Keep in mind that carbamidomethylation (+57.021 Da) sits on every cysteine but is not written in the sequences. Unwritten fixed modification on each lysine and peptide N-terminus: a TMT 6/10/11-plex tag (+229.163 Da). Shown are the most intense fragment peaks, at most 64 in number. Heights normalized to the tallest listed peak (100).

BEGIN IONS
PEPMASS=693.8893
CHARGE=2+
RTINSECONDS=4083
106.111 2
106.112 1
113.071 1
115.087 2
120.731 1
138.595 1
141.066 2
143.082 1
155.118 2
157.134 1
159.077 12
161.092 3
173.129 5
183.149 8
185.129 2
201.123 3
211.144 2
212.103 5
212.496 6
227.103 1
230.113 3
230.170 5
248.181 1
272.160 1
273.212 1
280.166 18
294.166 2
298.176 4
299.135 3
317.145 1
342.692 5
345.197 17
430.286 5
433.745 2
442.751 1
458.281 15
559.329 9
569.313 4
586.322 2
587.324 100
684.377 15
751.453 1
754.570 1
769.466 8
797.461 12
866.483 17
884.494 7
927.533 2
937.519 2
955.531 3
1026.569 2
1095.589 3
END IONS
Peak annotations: 161.092 -> y2 +AA, 345.197 -> b1 +D, 458.281 -> b2 +L, 587.324 -> b3 +E, 684.377 -> b4 +P, 797.461 -> b5 +I, 884.494 -> b6 +S, 955.531 -> b7 +A, 1026.569 -> b8 +A, 143.082 -> y2-H2O, 569.313 -> b3-H2O, 866.483 -> b6-H2O, 937.519 -> b7-H2O, 1095.589 -> b9-H2O, 430.286 -> a2, 559.329 -> a3, 769.466 -> a5, 927.533 -> a7, 141.066 -> int. SA-H2O, 157.134 -> int. LA-CO, 159.077 -> int. SA, 173.129 -> int. IS-CO, 183.149 -> int. PI-CO, 185.129 -> int. LA, 201.123 -> int. IS, 211.144 -> int. PI, 212.103 -> int. SAA-H2O, 227.103 -> int. EP, 230.113 -> int. SAA, 272.160 -> int. ISA, 280.166 -> int. PIS-H2O, 298.176 -> int. PIS, 317.145 -> int. SAAS, 230.170 -> whole tag
Possible identities:
#1 DLEPISAASLAA 99%
Monoisotopic mass: 1385.7605 Da; Share of listed intensity explained: 89%; Taxon: Drosophila melanogaster; Neutral mass: 1385.764 Da; Order not fixed by the main ion series: S9-L10

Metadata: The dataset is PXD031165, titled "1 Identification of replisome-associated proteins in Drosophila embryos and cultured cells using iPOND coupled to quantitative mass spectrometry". Source species: Drosophila melanogaster. Recorded for this sample: material: whole embryos; time: 3-5 h after egg laying (post-MZT); extract: iPOND streptavidin pull-down of EdU-labelled nascent chromatin; multiplexed conditions: EdU pulse and thymidine chase replicates. Protein cleavage by trypsin. These are HCD spectra.